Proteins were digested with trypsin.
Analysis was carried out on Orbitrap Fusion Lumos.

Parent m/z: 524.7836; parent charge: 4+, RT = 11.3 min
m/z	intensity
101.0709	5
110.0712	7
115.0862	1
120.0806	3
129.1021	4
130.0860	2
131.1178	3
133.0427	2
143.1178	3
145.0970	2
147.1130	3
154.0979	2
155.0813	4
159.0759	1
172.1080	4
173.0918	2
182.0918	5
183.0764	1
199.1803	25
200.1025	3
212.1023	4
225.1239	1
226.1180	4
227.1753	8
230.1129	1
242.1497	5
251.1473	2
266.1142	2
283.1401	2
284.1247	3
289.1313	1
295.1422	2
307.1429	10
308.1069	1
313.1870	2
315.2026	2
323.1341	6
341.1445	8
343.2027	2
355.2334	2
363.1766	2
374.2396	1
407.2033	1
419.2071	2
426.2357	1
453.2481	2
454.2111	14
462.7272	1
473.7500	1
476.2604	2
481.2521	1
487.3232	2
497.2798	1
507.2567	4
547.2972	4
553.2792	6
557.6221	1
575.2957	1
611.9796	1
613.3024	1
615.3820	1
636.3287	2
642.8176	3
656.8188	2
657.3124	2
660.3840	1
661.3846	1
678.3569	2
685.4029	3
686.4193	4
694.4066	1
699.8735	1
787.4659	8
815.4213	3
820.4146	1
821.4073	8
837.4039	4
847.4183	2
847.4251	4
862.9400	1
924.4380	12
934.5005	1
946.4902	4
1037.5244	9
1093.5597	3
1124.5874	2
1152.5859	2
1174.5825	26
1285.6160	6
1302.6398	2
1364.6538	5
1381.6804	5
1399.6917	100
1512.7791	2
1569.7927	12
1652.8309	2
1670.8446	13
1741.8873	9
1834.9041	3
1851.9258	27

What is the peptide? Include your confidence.
ILQATGLPQHLSHFVFC[Carbamidomethyl]K (0.99)

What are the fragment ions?
101.0709 -> imm Q, 110.0712 -> imm H, 120.0806 -> imm F, 129.1021 -> y1-H2O, 130.0860 -> y1-NH3, 133.0427 -> imm C(cam), 145.0970 -> int(AT-CO), 147.1130 -> y1, 155.0813 -> int(AT-H2O), 159.0759 -> int(TG), 172.1080 -> int(QA-CO), 173.0918 -> int(AT), 199.1803 -> a2, 200.1025 -> int(QA), 212.1023 -> int(ATG-H2O), 226.1180 -> int(PQ), 227.1753 -> b2, 230.1129 -> int(ATG), 242.1497 -> int(LQ), 289.1313 -> y2-H2O, 307.1429 -> y2, 308.1069 -> int(FC[Carbamidomethyl]), 313.1870 -> int(LQA), 355.2334 -> b3, 363.1766 -> int(PQH), 419.2071 -> y6(2+), 454.2111 -> y3, 462.7272 -> y7(2+), 476.2604 -> int(LPQH), 553.2792 -> y4, 557.6221 -> y14(3+), 642.8176 -> y10-H2O(2+), 837.4039 -> y6, 924.4380 -> y7, 1037.5244 -> y8, 1174.5825 -> y9, 1285.6160 -> y10-NH3, 1302.6398 -> y10, 1381.6804 -> y11-H2O, 1399.6917 -> y11, 1512.7791 -> y12, 1569.7927 -> y13, 1652.8309 -> y14-H2O, 1670.8446 -> y14, 1741.8873 -> y15, 1851.9258 -> y16-H2O
Probable second peptide in the scan: KLPFQAVTAQLAGVK, charge 3, m/z 524.32; its peaks: 374.2396 -> y4, 487.3232 -> y5, 615.3820 -> y6, 685.4029 -> b6, 686.4193 -> y7, 787.4659 -> y8